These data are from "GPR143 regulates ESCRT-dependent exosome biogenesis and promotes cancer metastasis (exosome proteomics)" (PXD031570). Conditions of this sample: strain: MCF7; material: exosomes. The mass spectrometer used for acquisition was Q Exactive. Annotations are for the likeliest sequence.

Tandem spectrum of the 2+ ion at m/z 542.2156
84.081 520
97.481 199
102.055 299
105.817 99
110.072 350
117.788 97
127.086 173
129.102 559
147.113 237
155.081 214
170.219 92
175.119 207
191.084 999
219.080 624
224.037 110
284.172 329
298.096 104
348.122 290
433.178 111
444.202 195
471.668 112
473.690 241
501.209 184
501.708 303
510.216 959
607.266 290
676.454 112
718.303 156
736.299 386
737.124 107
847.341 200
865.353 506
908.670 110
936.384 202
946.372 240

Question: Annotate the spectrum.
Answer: 147.113 = y1 +K, 284.172 = y2 +H, 444.202 = y3 +C(+57.02), 607.266 = y4 +Y, 865.353 = y6 +EE, 433.178 = y6^2, 936.384 = y7 +A, 219.080 = b2 +M(+15.99)A, 348.122 = b3 +E, 129.102 = y1-H2O, 718.303 = y5-H2O, 847.341 = y6-H2O, 155.081 = b2-CH4SO, 191.084 = a2, 510.216 = precursor-CH4SO^2, 298.096 = int C(+57.02)H, 84.081 = Imm-K-NH3, 102.055 = Imm-E, 110.072 = Imm-H

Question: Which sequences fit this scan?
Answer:
  M(+15.99)AEEYC(+57.02)HK | 99%

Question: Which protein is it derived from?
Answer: Vam6/Vps39-like protein (VPS39, Q96JC1), residues 718 to 725.

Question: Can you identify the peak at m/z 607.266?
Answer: m/z 607.266 represents y4, namely the last 4 residues (YCHK), charge 1+.